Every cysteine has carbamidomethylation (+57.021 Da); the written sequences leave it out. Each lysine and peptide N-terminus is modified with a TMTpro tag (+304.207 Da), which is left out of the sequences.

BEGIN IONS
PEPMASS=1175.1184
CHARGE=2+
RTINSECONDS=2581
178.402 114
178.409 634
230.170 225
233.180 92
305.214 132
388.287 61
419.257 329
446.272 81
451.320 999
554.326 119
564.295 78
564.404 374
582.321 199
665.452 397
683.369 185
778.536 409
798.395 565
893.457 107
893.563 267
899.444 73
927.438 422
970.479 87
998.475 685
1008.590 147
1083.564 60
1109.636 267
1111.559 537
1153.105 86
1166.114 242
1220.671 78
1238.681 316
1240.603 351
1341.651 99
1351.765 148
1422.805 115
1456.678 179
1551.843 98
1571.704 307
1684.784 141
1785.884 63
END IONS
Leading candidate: NYTDEAIETDDLTIK
How sure: 99%
Modified residues: only the fixed ones | Chemical formula: C90[13C]14H167N19[15N]4O37 | Monoisotopic mass: 2348.2244 Da | Mass error: -0.9 ppm | Intensity explained: 84% | Bond coverage: 14 of 14 | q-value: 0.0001 | Source protein: Proteasome subunit alpha type-7 (PSMA7, O14818) | Location: 175-189 | Species: Homo sapiens | Observed mass: 2348.222 Da | Stretches of unproven order: none
Peaks accounted for: 305.214 = tag ion | 419.257 = b1 | 451.320 = y1 | 554.326 = a2 | 564.404 = y2 | 582.321 = b2 | 665.452 = y3 | 683.369 = b3 | 778.536 = y4 | 798.395 = b4 | 893.563 = y5 | 899.444 = a5 | 927.438 = b5 | 970.479 = a6 | 998.475 = b6 | 1008.590 = y6 | 1083.564 = a7 | 1109.636 = y7 | 1111.559 = b7 | 1166.114 = precursor-H2O²⁺ | 1220.671 = y8-H2O | 1238.681 = y8 | 1240.603 = b8 | 1341.651 = b9 | 1351.765 = y9 | 1422.805 = y10 | 1456.678 = b10 | 1551.843 = y11 | 1571.704 = b11 | 1684.784 = b12

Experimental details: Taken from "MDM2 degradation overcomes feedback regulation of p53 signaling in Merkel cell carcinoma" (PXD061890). Origin (species): Homo sapiens. The digest was prepared with trypsin. Tandem mass spectra were obtained on Orbitrap Fusion Lumos by means of HCD fragmentation.